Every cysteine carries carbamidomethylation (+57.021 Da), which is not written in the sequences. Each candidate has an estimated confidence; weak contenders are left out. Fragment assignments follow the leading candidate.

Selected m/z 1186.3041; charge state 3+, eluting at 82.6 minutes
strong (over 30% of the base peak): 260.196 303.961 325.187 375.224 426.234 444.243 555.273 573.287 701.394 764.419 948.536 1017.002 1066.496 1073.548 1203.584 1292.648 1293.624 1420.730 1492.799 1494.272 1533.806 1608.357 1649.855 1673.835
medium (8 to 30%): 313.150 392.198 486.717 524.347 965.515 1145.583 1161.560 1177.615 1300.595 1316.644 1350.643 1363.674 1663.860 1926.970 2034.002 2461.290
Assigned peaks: 260.196 y2 +IK; 375.224 y3 +D; 764.419 y6 +FEI; 948.536 y8 +AI; 1177.615 y10 +ND; 1292.648 y11 +D; 1420.730 y12 +K; 1533.806 y13 +L; 2461.290 y21; 1492.799 y26(2+); 444.243 b4; 573.287 b5 +E; 325.187 b3-H2O; 426.234 b4-H2O; 555.273 b5-H2O; 965.515 b9-H2O; 524.347 internal-PVTLI
Peptide call: LTQTEPVTLIKDIENQTVLKDNDAIFEIDIK, 0.90
Mods: none | Elemental formula: C158H262N38O54 | Error: -0.5 ppm | Cleavages seen: 11 of 30 | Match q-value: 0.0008 | Protein match: Titin (Ttn, A2ASS6) | Residues whose order the peaks leave open: L1-T4, P6-I10, K11-V18, N22-D23, A24-I25, F26-I28, I30-K31

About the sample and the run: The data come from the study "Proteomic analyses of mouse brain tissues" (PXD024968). The sample material stems from Mus musculus. Digestion protease: trypsin. The instrument in this experiment was Q Exactive HF; ions were fragmented by HCD.